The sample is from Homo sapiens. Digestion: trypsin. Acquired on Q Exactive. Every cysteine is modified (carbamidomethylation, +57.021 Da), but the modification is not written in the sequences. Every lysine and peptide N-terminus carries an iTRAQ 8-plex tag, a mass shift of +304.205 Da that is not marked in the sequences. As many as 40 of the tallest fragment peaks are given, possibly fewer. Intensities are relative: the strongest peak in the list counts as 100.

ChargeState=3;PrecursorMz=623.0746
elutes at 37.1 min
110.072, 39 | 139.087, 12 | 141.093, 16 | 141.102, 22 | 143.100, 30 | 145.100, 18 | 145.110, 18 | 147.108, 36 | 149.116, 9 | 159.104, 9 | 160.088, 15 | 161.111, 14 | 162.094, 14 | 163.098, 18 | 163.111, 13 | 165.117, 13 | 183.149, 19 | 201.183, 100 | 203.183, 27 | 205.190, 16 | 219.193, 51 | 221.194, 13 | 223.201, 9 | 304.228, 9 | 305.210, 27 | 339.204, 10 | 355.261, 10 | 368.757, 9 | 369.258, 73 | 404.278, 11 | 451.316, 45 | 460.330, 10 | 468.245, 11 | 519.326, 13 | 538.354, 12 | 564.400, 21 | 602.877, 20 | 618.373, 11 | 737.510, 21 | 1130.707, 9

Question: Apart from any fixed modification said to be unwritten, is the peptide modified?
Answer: No, none.

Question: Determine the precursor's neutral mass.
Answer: 1866.202 Da. Working: subtract the proton mass 1.00728 from the m/z, then multiply by 3.

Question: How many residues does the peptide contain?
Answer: The peptide has 8 residues.

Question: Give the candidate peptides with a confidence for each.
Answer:
1. KPIQEVLK, probability 99%

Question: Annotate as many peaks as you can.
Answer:
- 305.210: cleaved tag
- 339.204: internal-PIQ
- 369.258: b1++
- 451.316: y1+
- 468.245: internal-PIQE
- 538.354: b4++
- 564.400: y2+
- 602.877: b5++
- 737.510: b1+
- 1130.707: y7+